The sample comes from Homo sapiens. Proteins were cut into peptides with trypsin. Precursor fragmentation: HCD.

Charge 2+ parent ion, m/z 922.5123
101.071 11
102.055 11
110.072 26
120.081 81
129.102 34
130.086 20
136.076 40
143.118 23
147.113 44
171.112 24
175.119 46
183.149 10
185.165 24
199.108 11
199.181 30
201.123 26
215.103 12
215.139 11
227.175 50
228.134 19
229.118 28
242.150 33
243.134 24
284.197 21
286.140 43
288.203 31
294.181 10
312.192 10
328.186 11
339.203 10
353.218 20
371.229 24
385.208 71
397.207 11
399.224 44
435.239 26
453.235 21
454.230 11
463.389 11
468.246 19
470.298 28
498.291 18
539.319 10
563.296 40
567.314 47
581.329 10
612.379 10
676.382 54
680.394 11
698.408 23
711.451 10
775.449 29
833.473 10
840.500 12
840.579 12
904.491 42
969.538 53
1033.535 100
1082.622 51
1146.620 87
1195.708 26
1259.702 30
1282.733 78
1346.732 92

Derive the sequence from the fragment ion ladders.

For precursor m/z 922.5123 and charge 2+: neutral mass 1843.010 Da.

From the C-terminus, the y series, with water plus one proton (19.018) as its origin:
y1 175.119: +156.101 = R
y2 288.203: +113.084 = L/I
y3 435.239: +147.036 = M(+15.99)
y4 563.296: +128.057 = Q
y5 676.382: +113.086 = L/I
y6 775.449: +99.067 = V
y7 904.491: +129.042 = E
y8 1033.535: +129.044 = E
y9 1146.620: +113.085 = L/I
y10 1259.702: +113.082 = L/I
y11 1346.732: +87.030 = S
End of the y ladder to MH+: 497.29 = residues left unassigned

In the b series, reading runs from the N-terminus and begins at a proton (1.007):
b2 215.103: +214.096 = possibly D + V
b3 328.186: +113.083 = L/I
b4 385.208: +57.022 = G
b5 498.291: +113.083 = L/I
b7 698.408: +200.117 = possibly L/I + S, or T + V

Partial sequence: {214.096}LGLSLLEEVLQM[Oxidation]LR. L = Leu or Ile.

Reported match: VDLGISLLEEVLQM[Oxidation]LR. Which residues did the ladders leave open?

214.096 Da is VD, whose residues add up to 214.095.
Whole peptide: calculated 1843.012 Da, measured 1843.010.

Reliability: 99%
Peak identities: 175.12: y(1), 288.20: y(2), 435.24: y(3), 563.30: y(4), 676.38: y(5), 775.45: y(6), 904.49: y(7), 1033.54: y(8), 1146.62: y(9), 1259.70: y(10), 1346.73: y(11), 215.10: b(2), 328.19: b(3), 385.21: b(4), 498.29: b(5), 698.41: b(7), 612.38: y(5)-CH4SO, 711.45: y(6)-CH4SO, 969.54: y(8)-CH4SO, 1082.62: y(9)-CH4SO, 1195.71: y(10)-CH4SO, 1282.73: y(11)-CH4SO, 567.31: b(6)-H2O, 680.39: b(7)-H2O, 470.30: a(5), 143.12: internal LG-CO, 171.11: internal LG, 199.18: internal LL-CO, 201.12: internal IS, 215.14: internal LE-CO, 227.18: internal LL, 229.12: internal DL, 242.15: internal LQ, 243.13: internal LE, 284.20: internal LGI, 286.14: internal DLG, 371.23: internal LGIS, 399.22: internal DLGI, 101.07: imm(Q), 102.06: imm(E)